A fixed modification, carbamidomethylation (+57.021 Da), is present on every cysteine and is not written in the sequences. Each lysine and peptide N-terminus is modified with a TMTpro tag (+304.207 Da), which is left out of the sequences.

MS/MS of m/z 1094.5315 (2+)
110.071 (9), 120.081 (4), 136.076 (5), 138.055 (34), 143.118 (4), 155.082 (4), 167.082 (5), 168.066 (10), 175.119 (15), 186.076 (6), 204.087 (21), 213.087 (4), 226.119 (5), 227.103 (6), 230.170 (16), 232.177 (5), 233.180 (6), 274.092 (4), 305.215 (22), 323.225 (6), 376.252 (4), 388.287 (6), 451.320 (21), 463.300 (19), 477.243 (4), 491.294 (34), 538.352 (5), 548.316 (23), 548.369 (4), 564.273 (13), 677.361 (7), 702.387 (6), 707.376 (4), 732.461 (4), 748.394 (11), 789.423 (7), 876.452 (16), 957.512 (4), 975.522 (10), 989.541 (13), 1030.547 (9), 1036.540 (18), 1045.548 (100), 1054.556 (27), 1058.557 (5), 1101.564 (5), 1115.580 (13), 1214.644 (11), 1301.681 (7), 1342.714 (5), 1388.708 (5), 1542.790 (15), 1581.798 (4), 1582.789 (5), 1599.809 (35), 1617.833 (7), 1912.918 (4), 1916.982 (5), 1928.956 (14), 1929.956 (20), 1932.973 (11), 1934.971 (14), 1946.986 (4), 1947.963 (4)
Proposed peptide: WGPGSSVGS[Phospho]LQALSSSQR
Posterior probability: 0.90
PTMs: phosphorylation on S9; Formula: C84[13C]7H148N25[15N]2O33P; Calculated mass: 2187.0646 Da; From protein: Nestin (NES, P48681); Residues: 1437-1454; Measured neutral mass: 2187.048 Da
Fragment annotation:
110.071 9 unknown
120.081 4 unknown
136.076 5 unknown
138.055 34 unknown
143.118 4 unknown
155.082 4 internal GP
167.082 5 unknown
168.066 10 unknown
175.119 15 y1+
186.076 6 unknown
204.087 21 unknown
213.087 4 unknown
226.119 5 unknown
227.103 6 unknown
230.170 16 unknown
232.177 5 unknown
233.180 6 unknown
274.092 4 unknown
305.215 22 cleaved tag
323.225 6 unknown
376.252 4 unknown
388.287 6 unknown
451.320 21 unknown
463.300 19 a1+
477.243 4 y4+
491.294 34 b1+
538.352 5 unknown
548.316 23 b2+
548.369 4 unknown
564.273 13 y5+
677.361 7 y6+
702.387 6 b4+
707.376 4 unknown
732.461 4 unknown
748.394 11 y7+
789.423 7 b5+
876.452 16 b6+
957.512 4 b7-H2O+
975.522 10 b7+
989.541 13 y9+
1030.547 9 unknown
1036.540 18 unknown
1045.548 100 precursor-H3PO4++
1054.556 27 unknown
1058.557 5 y10-H3PO4+
1101.564 5 b9-H3PO4+
1115.580 13 y11-H3PO4+
1214.644 11 b10-H3PO4+
1301.681 7 y13-H3PO4+
1342.714 5 b11-H3PO4+
1388.708 5 y14-H3PO4+
1542.790 15 y16-H3PO4+
1581.798 4 unknown
1582.789 5 unknown
1599.809 35 y17-H3PO4+
1617.833 7 unknown
1912.918 4 unknown
1916.982 5 unknown
1928.956 14 unknown
1929.956 20 unknown
1932.973 11 unknown
1934.971 14 unknown
1946.986 4 unknown
1947.963 4 unknown

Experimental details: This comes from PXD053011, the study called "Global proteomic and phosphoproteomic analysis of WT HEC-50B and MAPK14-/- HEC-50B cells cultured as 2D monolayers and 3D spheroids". The analysed material came from Homo sapiens. Experimental condition: strain: HEC-50B; material: cells; time: 12 days culture; extract: phosphopeptides (Fe-NTA enrichment); mixed conditions: wild type and MAPK14 knockout, 2D monolayer and 3D spheroid; fraction: 1. Digestion was done with trypsin. Instrument used: Orbitrap Exploris 480. Fragmentation used: HCD.